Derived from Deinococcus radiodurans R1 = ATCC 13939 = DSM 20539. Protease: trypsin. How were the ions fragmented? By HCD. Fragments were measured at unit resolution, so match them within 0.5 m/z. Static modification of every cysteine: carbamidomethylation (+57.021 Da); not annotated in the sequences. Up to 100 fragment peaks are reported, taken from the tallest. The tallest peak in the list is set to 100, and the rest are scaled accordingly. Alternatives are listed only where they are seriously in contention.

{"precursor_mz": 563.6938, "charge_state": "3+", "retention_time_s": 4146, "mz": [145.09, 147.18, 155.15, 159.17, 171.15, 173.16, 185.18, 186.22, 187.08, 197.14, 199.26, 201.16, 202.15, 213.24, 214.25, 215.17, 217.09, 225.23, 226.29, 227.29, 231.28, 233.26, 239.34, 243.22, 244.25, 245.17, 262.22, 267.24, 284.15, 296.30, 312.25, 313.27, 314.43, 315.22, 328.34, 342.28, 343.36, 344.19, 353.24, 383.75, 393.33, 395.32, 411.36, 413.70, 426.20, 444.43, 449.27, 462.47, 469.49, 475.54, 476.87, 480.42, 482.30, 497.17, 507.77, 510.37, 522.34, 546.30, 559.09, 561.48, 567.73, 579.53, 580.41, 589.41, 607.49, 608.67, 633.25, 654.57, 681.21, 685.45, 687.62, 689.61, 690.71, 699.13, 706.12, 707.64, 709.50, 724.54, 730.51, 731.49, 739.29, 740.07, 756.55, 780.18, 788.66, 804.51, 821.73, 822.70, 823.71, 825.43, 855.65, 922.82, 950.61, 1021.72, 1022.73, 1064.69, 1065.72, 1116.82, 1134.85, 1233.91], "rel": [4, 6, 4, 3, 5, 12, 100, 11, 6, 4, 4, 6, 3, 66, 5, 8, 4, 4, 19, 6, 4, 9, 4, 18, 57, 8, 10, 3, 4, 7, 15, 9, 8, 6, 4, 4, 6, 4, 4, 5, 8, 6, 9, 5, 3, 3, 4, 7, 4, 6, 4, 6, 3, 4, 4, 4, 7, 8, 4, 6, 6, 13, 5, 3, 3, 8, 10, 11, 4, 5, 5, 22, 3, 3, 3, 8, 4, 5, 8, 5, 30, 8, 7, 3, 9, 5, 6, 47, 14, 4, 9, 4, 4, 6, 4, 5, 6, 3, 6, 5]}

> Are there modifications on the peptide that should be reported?
Negative.

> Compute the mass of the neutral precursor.
A neutral mass of 1688.060 Da follows from (m/z − 1.00728) × 3.

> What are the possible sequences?
  LVVLTVNKPAPLTVPK (0.99)

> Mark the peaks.
185.18 = a2; 213.24 = b2; 244.25 = y2; 822.70 = y8; 739.29 = y14^2+; 689.61 = y13^2+; 226.29 = y2-H2O; 312.25 = b3; 823.71 = y8 M+1; 654.57 = y6; 633.25 = y12^2+; 788.66 = y15^2+; 707.64 = y7-H2O; 147.18 = y1; 343.36 = y3; 1064.69 = y10; 950.61 = y9; 444.43 = y4; 607.49 = b6-H2O